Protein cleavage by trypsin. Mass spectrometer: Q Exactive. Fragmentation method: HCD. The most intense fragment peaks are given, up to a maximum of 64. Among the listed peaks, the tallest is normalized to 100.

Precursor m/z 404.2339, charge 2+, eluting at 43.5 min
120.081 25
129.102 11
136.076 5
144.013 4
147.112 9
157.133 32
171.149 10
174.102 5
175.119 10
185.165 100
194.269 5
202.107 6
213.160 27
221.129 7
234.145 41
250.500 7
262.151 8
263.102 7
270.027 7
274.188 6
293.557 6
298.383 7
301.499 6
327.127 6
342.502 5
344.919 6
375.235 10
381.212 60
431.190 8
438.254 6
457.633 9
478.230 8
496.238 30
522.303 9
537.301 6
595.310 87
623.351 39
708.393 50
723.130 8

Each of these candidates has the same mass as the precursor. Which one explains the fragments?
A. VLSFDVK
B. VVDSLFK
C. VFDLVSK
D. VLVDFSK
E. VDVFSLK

Answer: D

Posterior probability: 0.99
Assignments: 120.08 = imm(F); 129.10 = y1-H2O; 147.11 = y1; 185.17 = a2; 213.16 = b2; 234.15 = y2; 263.10 = internal DF; 381.21 = y3; 478.23 = y4-H2O; 496.24 = y4; 595.31 = y5; 708.39 = y6